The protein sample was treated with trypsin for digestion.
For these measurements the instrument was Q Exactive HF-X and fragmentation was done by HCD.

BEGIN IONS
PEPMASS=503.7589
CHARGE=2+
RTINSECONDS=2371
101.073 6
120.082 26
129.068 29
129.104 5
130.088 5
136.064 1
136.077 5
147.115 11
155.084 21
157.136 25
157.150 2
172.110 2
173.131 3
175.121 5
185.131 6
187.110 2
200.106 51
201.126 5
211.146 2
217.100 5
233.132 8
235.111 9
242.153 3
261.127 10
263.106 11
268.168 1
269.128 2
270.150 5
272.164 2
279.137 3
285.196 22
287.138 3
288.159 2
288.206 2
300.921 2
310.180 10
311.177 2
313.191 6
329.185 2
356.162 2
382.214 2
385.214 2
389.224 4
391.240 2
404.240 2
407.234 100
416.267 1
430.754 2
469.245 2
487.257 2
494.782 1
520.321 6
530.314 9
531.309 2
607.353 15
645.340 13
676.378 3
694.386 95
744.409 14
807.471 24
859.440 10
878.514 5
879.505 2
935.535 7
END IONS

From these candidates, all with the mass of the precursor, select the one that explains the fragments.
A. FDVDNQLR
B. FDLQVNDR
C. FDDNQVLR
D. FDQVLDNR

Select A (FDVDNQLR).

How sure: near certain
Marked peaks: 101.073 Imm-Q | 120.082 Imm-F | 175.121 y1 | 235.111 a2 | 263.106 b2 | 288.206 y2 | 416.267 y3 | 530.314 y4 | 645.340 y5 | 744.409 y6 | 859.440 y7
Apparently also in the isolation window: AGAISSIPYK (2+, m/z 503.79): 129.068 b2 | 147.115 y1 | 200.106 b3 | 310.180 y2 | 313.191 b4 | 407.234 y3 | 487.257 b6 | 520.321 y4 | 607.353 y5 | 694.386 y6 | 807.471 y7 | 878.514 y8 | 935.535 y9